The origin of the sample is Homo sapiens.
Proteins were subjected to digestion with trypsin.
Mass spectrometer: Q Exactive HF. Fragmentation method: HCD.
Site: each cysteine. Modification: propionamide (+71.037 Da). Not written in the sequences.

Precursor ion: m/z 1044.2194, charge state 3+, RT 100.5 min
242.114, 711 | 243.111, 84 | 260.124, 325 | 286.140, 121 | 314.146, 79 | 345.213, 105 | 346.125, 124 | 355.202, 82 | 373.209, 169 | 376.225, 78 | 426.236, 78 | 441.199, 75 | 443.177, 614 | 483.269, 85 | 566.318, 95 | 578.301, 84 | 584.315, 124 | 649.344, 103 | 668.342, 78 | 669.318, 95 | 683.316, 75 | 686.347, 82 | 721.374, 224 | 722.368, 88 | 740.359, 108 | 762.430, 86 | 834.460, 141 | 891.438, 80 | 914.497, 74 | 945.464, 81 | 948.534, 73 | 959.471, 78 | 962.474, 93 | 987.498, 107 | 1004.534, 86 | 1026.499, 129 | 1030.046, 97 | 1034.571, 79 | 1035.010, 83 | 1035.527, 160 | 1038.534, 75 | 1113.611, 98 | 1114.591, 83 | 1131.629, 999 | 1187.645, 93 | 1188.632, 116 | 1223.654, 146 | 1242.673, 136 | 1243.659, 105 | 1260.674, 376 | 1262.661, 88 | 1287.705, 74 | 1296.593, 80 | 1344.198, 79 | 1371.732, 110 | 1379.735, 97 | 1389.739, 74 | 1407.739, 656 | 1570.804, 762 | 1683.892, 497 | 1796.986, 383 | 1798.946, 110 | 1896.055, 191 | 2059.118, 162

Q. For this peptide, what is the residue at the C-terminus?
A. Lysine (K)

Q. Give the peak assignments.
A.
mz,ion
483.269,y(4)+
584.315,y(5)+
721.374,y(6)+
834.460,y(7)+
1034.571,y(9)+
1131.629,y(10)+
566.318,y(10)++
1260.674,y(11)+
1407.739,y(12)+
1570.804,y(13)+
1683.892,y(14)+
1796.986,y(15)+
1896.055,y(16)+
948.534,y(16)++
2059.118,y(17)+
1030.046,y(17)++
1187.645,y(20)++
1344.198,y(23)++
1379.735,y(24)++
260.124,b(3)+
373.209,b(4)+
686.347,b(7)+
959.471,b(10)+
1113.611,y(10)-H2O+
1114.591,y(10)-NH3+
1242.673,y(11)-H2O+
1243.659,y(11)-NH3+
1389.739,y(12)-H2O+
242.114,b(3)-H2O+
355.202,b(4)-H2O+
426.236,b(5)-H2O+
668.342,b(7)-H2O+
669.318,b(7)-NH3+
740.359,b(8)-NH3+
345.213,a(4)+
1038.534,parent-NH3+++
243.111,NQ internal
314.146,ANQ internal
376.225,LYV internal

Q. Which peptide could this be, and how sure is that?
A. STALANQAAMLYVILYFEPSILHTHQAK
How sure: high

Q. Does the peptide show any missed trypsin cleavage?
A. Missed sites: 0.

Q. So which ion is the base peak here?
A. The ion observed at m/z 1131.629 is y(10)+. It represents the last 10 residues (PSILHTHQAK), charge 1+.